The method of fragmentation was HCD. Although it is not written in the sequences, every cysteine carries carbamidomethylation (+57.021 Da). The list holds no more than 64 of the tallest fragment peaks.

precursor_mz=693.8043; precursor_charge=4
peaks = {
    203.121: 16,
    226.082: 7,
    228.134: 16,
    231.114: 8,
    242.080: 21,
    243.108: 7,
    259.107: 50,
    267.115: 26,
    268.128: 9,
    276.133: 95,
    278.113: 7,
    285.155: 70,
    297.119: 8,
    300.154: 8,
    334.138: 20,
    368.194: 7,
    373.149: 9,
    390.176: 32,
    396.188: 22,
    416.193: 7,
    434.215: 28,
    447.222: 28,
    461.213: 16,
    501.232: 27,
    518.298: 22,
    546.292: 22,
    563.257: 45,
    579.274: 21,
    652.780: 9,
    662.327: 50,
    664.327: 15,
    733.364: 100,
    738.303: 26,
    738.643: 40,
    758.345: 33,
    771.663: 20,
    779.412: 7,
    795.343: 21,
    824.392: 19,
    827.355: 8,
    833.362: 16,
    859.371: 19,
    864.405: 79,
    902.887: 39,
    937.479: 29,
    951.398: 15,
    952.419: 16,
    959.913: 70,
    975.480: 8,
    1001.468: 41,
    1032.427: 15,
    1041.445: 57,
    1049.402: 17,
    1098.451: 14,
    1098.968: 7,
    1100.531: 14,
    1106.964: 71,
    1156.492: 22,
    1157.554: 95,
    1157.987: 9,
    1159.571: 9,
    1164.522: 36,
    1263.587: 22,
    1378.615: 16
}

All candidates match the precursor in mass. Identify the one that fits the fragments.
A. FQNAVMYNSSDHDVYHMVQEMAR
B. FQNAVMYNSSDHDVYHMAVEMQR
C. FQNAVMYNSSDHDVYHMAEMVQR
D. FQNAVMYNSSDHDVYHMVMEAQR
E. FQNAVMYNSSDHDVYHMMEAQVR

B, FQNAVMYNSSDHDVYHMAVEMQR. b and y ions matched to peaks: 18 for A, 21 for B, 19 for C, 18 for D and 18 for E.

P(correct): 0.99
Assigned peaks: 203.121 [VM-CO internal], 231.114 [VM internal], 243.108 [QN internal], 259.107 [b2-NH3+], 276.133 [b2+], 278.113 [YN internal], 285.155 [NAV internal], 300.154 [AVE internal], 373.149 [b3-NH3+], 390.176 [b3+], 416.193 [NAVM internal], 434.215 [y3+], 461.213 [b4+], 501.232 [y8++], 563.257 [y4+], 662.327 [y5+], 733.364 [y6+], 738.303 [y18+++], 738.643 [y18+++ 13C], 758.345 [y12++], 859.371 [y14++], 864.405 [y7+], 902.887 [y15++], 951.398 [b8-NH3+], 959.913 [y16++], 1001.468 [y8+], 1032.427 [y17-H2O++], 1041.445 [y17++], 1098.451 [y18-NH3++], 1106.964 [y18++], 1156.492 [y19++], 1164.522 [y9+], 1263.587 [y10+], 1378.615 [y11+]